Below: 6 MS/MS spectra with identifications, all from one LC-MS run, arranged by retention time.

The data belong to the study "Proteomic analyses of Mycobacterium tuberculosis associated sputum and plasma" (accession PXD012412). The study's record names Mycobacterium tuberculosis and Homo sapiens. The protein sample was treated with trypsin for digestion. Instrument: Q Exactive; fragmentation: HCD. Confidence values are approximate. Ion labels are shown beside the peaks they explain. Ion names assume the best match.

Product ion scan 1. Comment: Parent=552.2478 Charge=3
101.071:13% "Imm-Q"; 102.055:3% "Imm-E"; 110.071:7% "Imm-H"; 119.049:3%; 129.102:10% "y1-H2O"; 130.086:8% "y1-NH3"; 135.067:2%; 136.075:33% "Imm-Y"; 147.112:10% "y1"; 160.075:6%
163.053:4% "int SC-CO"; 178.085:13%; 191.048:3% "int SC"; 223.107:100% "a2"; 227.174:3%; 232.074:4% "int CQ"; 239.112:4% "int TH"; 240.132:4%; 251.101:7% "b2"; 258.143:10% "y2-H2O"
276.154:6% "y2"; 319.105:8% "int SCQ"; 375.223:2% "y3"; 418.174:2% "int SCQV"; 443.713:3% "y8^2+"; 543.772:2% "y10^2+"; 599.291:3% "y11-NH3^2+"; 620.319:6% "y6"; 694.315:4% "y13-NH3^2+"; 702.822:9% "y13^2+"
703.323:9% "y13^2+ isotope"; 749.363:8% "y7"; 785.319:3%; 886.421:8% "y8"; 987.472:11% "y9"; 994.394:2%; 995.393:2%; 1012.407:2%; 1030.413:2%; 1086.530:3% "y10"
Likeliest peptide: SYSCQVTHEGSTVEK [0.99]
PTMs: none | Share of listed intensity explained: 88% | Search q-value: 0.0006 | Measured neutral mass: 1653.722 Da

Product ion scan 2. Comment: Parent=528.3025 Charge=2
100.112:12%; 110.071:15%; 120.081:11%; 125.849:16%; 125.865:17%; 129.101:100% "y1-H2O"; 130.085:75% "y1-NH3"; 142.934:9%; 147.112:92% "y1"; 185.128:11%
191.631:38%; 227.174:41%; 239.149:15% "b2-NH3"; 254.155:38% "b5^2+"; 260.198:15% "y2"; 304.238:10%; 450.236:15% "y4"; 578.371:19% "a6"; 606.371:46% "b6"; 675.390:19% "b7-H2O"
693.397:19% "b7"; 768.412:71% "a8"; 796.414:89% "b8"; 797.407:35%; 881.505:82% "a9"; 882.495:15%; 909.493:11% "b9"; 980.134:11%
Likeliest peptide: VRGPPVSCIK [0.99]
PTMs: none | Share of listed intensity explained: 74% | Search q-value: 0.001 | Source protein: Lactotransferrin (LTF, P02788) | Location: 48-57 | Measured neutral mass: 1054.590 Da

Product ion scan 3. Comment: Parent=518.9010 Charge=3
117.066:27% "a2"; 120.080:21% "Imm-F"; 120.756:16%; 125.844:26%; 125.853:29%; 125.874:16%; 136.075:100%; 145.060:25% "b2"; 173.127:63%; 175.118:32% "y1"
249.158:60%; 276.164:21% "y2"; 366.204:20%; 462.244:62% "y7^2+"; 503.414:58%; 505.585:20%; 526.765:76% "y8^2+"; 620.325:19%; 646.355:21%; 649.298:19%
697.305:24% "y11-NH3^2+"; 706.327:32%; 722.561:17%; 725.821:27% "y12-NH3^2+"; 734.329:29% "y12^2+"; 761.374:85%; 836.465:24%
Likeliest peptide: SGNEDEFRNMVTR [0.99]
PTMs: none | Share of listed intensity explained: 35% | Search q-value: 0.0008 | Measured neutral mass: 1553.681 Da

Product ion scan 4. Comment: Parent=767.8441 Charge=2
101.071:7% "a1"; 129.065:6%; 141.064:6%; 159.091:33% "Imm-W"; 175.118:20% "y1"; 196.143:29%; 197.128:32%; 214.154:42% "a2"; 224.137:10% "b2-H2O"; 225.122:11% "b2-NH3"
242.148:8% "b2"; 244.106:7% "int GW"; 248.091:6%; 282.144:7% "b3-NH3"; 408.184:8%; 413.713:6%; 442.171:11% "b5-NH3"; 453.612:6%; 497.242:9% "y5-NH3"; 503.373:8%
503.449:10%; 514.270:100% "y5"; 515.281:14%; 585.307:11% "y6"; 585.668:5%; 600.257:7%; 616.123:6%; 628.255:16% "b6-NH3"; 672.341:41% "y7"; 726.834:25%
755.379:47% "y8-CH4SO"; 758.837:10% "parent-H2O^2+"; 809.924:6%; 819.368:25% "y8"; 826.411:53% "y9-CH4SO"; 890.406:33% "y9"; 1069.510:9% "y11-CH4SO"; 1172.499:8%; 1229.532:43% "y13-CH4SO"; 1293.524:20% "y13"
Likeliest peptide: QLGCGWAM(+15.99)SAPGNAR [0.99]
PTMs: oxidation on M8 | Share of listed intensity explained: 75% | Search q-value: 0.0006 | Source protein: Scavenger receptor cysteine-rich domain-containing protein DMBT1 (DMBT1, Q9UGM3) | Measured neutral mass: 1533.674 Da

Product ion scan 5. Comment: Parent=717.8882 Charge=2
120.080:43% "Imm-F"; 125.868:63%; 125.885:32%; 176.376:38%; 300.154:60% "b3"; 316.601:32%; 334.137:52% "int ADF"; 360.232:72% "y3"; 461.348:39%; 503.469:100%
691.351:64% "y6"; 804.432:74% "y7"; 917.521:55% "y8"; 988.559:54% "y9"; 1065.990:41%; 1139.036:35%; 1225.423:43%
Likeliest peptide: LADFALLCLDGKR [0.99]
PTMs: none | Share of listed intensity explained: 53% | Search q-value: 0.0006 | Source protein: Lactotransferrin (LTF, P02788) | Location: 587-599 | Measured neutral mass: 1433.762 Da

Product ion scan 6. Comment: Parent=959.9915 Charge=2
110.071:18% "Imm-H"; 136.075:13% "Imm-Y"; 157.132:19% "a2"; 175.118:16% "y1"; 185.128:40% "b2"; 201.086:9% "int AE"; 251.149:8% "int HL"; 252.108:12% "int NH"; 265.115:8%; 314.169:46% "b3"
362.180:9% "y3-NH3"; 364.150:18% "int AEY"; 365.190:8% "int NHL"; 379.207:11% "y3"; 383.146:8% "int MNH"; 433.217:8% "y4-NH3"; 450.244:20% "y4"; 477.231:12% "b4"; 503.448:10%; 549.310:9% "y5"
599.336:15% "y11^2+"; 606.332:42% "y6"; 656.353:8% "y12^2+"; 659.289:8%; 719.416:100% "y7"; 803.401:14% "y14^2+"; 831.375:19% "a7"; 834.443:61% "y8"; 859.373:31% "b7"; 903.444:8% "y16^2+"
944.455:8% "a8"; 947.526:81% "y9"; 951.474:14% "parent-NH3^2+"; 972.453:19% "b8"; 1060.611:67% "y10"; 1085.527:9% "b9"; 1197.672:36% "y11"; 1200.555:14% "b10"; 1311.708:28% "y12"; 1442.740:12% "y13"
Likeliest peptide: IAEYMNHLIDIGVAGFR [0.99]
PTMs: none | Share of listed intensity explained: 97% | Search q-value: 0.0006 | Measured neutral mass: 1917.968 Da